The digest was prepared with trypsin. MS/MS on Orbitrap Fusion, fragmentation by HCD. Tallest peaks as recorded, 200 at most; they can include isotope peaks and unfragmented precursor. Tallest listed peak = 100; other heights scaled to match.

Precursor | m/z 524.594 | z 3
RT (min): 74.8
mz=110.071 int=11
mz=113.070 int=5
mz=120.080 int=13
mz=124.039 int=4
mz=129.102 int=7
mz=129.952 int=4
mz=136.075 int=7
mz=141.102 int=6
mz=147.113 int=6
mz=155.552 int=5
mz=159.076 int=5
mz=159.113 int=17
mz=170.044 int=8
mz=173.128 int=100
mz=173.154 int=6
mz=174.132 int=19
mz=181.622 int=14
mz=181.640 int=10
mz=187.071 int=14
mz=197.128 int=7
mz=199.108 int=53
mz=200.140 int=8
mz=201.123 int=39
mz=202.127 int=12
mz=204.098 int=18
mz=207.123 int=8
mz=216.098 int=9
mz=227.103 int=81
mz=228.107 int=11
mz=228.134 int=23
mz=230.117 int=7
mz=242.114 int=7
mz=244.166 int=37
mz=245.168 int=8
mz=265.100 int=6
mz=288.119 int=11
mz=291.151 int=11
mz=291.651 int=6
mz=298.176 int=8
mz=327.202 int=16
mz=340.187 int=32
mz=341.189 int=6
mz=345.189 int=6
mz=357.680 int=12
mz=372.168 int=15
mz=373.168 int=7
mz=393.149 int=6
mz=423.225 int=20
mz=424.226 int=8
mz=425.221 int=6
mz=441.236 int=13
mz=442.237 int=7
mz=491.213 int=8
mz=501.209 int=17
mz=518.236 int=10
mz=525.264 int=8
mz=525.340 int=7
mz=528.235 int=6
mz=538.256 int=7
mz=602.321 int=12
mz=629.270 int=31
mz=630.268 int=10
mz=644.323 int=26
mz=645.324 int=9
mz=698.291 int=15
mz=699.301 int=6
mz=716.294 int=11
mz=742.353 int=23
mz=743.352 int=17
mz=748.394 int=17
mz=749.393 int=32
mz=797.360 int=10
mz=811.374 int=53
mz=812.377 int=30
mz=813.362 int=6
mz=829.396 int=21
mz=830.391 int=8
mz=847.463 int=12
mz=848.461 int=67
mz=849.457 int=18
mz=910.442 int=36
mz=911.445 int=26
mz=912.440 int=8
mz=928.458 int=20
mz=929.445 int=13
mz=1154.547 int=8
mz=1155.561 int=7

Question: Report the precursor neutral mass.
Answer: Neutral mass: 1570.760 Da; formula: (m/z − 1.00728) × 3.

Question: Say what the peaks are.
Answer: 811.374 b7-H2O, 910.442 b8-H2O, 340.187 internal PEI, 629.270 b5, 812.377 b7-H2O isotope, 644.323 y6, 911.445 b8-H2O isotope, 742.353 b6, 928.458 b8, 204.098 y2, 743.352 b6 isotope, 501.209 b4, 372.168 b3, 187.071 y2-NH3, 441.236 internal PEIT, 110.071 Imm-H, 288.119 y3-NH3, 630.268 b5 isotope, 645.324 y6 isotope, 912.440 b8-H2O 2nd isotope, 1154.547 b10, 442.237 internal PEIT isotope, 373.168 b3 isotope, 136.075 Imm-Y, 341.189 internal PEI isotope

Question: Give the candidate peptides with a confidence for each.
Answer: AYHEQLSVPEITNA 99%